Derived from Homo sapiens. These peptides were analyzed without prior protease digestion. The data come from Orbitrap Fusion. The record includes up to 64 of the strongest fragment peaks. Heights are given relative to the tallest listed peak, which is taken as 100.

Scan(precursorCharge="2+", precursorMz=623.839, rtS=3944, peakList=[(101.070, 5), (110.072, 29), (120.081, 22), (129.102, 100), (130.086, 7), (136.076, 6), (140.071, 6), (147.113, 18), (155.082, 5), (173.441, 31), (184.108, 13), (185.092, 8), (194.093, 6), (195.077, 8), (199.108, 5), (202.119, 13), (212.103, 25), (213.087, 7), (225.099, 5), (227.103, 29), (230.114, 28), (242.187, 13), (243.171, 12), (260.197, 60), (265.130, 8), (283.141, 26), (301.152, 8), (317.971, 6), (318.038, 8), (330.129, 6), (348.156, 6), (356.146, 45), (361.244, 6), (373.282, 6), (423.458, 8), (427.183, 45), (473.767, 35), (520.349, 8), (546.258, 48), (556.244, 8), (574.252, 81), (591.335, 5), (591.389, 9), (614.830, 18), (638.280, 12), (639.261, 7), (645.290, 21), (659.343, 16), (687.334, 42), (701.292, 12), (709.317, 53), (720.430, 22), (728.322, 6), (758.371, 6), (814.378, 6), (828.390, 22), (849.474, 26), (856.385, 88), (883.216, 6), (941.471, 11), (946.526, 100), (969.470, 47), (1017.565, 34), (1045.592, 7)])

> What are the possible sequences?
* QTAPEEAFIKL - 0.99

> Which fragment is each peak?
[(946.526, "y8"), (856.385, "b8-H2O"), (574.252, "internal PEEAF"), (260.197, "y2"), (709.317, "b7-H2O"), (969.470, "b9-H2O"), (427.183, "internal APEE"), (356.146, "internal PEE"), (687.334, "internal PEEAFI"), (473.767, "y8++"), (1017.565, "y9"), (227.103, "internal PE"), (230.114, "b2"), (283.141, "b3-H2O"), (849.474, "y7"), (212.103, "b2-H2O"), (120.081, "imm F"), (720.430, "y6"), (614.830, "parent-H2O++"), (242.187, "y2-H2O"), (202.119, "a2"), (638.280, "b6-H2O"), (243.171, "y2-NH3"), (591.389, "y5"), (520.349, "y4"), (301.152, "b3"), (213.087, "b2-NH3"), (639.261, "b6-NH3"), (348.156, "internal EAF"), (330.129, "internal EEA"), (373.282, "y3"), (101.070, "a1"), (199.108, "internal PE-CO")]

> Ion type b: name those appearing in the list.
b2 and b3.

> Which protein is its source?
Intraflagellar transport protein 70B (IFT70B, Q8N4P2), residues 369 to 379 (not unique: other genes encoding it, 1).

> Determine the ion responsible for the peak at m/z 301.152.
The signal at m/z 301.152 corresponds to b3, namely the first 3 residues (QTA), charge 1+.

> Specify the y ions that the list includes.
y2, y3, y4, y5, y6, y7, y8 and y9.